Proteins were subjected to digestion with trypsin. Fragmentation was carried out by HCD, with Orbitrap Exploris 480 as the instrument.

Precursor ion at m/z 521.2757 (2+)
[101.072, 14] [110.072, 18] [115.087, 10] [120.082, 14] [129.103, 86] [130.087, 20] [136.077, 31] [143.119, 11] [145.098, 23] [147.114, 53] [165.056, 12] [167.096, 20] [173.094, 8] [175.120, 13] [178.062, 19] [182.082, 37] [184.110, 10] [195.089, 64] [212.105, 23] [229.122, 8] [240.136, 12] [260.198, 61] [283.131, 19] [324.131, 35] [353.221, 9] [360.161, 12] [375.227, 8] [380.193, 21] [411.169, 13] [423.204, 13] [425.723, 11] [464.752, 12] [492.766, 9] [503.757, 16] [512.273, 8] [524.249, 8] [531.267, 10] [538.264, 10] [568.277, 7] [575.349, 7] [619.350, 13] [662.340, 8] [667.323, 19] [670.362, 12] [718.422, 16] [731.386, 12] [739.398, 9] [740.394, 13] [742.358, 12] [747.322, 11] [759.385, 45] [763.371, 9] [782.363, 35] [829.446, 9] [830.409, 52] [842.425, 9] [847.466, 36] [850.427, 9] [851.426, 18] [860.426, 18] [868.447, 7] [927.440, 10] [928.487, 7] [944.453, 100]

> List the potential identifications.
1) GHEVMLDLK, 0.99

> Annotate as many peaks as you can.
147.114 (y1), 260.198 (y2), 375.227 (y3), 619.350 (y5), 718.422 (y6), 847.466 (y7), 492.766 (y8++), 195.089 (b2), 324.131 (b3), 423.204 (b4), 212.105 (b4++), 667.323 (b6), 782.363 (b7), 129.103 (y1-H2O), 130.087 (y1-NH3), 829.446 (y7-H2O), 167.096 (a2), 512.273 (precursor-H2O++), 360.161 (internal EVM), 110.072 (imm H)

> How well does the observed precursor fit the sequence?
Theoretical m/z 521.2735; mass error +4.2 ppm.